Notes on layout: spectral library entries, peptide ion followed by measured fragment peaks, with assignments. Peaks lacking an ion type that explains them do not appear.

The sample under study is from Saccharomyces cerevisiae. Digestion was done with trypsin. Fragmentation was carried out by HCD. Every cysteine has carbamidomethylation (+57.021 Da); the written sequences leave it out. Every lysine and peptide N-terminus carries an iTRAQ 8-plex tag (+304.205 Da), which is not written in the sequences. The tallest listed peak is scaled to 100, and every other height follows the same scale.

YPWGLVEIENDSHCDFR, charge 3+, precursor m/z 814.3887
- 468.277 : 100 b1
- 322.187 : 63 y2
- 808.431 : 62 b4
- 821.335 : 24 y6
- 921.515 : 24 b5
- 440.282 : 18 a1
- 175.119 : 12 y1
- 1050.405 : 10 y8
- 341.160 : 10 internal PWG
- 1179.446 : 10 y9
- 597.244 : 10 y4
- 305.214 : 9 tag ion
- 1292.532 : 9 y10
- 751.410 : 8 b3
- 734.304 : 8 y5
- 225.098 : 7 internal SH
- 284.139 : 7 internal PW
- 229.118 : 7 internal VE
- 1421.573 : 7 y11
- 256.144 : 6 internal PW-28
- 201.123 : 5 internal VE-28
- 413.123 : 5 internal HCD
- 437.214 : 5 y3
- 723.413 : 5 a3
- 298.097 : 5 internal HC
- 305.162 : 5 y2-17
- 1020.583 : 5 b6
- 936.363 : 4 y7
- 500.155 : 4 internal DSHC
- 565.329 : 3 b2
- 276.065 : 3 internal CD
- 158.092 : 3 y1-17
Estimated confidence: 0.99

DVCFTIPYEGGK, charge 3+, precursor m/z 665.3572
- 420.241 : 100 b1
- 679.340 : 93 b3
- 233.128 : 87 internal PY-28
- 519.310 : 83 b2
- 565.363 : 70 y3
- 909.446 : 56 b5-18
- 694.405 : 42 y4
- 826.408 : 32 b4
- 927.456 : 27 b5
- 261.123 : 27 internal PY
- 508.341 : 24 y2
- 954.521 : 23 y6
- 651.345 : 22 a3
- 798.413 : 21 a4
- 451.320 : 19 y1
- 857.468 : 19 y5
- 305.214 : 17 tag ion
- 491.315 : 17 a2
- 676.395 : 11 y4-18
- 899.461 : 9 a5
- 265.118 : 8 internal YE-28
- 390.166 : 7 internal PYE
- 293.113 : 7 internal YE
- 392.246 : 6 a1
Estimated confidence: 0.99

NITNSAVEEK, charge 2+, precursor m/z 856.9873
- 419.257 : 100 b1
- 305.214 : 45 tag ion
- 905.499 : 45 b6
- 451.320 : 44 y1
- 532.341 : 34 b2
- 747.431 : 34 b4
- 709.405 : 33 y3
- 834.462 : 30 b5
- 580.362 : 28 y2
- 504.346 : 28 a2
- 1004.568 : 27 b7
- 633.388 : 27 b3
- 808.473 : 20 y4
- 879.511 : 17 y5
- 1133.610 : 16 b8
- 391.262 : 16 a1
- 877.504 : 16 a6
- 887.488 : 16 b6-18
- 966.544 : 15 y6
- 1181.630 : 11 y8
- 806.469 : 10 a5
- 691.395 : 9 y3-18
- 888.476 : 8 b6-17
- 816.451 : 7 b5-18
- 1080.583 : 7 y7
- 719.434 : 7 a4
- 987.540 : 7 b7-17
Estimated confidence: 0.99